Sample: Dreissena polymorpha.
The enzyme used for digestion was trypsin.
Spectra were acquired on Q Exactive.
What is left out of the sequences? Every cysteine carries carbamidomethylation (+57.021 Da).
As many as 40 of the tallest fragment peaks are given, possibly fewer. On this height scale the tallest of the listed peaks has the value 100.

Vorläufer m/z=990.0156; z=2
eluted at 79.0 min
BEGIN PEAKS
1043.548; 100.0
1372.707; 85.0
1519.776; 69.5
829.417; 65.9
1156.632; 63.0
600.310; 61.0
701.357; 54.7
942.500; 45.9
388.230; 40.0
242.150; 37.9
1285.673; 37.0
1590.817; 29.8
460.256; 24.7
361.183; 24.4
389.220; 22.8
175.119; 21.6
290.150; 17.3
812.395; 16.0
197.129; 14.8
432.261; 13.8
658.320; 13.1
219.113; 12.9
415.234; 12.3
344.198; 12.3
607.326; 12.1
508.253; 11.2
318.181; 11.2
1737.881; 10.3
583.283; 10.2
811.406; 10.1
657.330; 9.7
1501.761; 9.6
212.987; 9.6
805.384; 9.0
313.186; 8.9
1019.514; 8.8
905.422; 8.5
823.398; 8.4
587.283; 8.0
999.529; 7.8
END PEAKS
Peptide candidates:
  AAVFAFSEITIQTPDNVR (99%)
Mods: none
Elemental formula: C89H139N23O28
Calculated mass: 1978.0160 Da
Precursor error: +0.3 ppm
Backbone bonds with an ion: 13 of 17
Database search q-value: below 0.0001
Neutral mass: 1978.017 Da
Annotated peaks: 175.12 is y1, 219.11 is int FA, 242.15 is b3, 318.18 is int AVF, 388.23 is y3, 389.22 is b4, 432.26 is a5, 460.26 is b5, 583.28 is y5-NH3, 600.31 is y5, 607.33 is b6, 701.36 is y6, 805.38 is b8-H2O, 811.41 is y7-H2O, 812.40 is y7-NH3, 823.40 is b8, 829.42 is y7, 942.50 is y8, 1019.51 is b10-H2O, 1043.55 is y9, 1156.63 is y10, 1285.67 is y11, 1372.71 is y12, 1501.76 is y13-H2O, 1519.78 is y13, 1590.82 is y14, 1737.88 is y15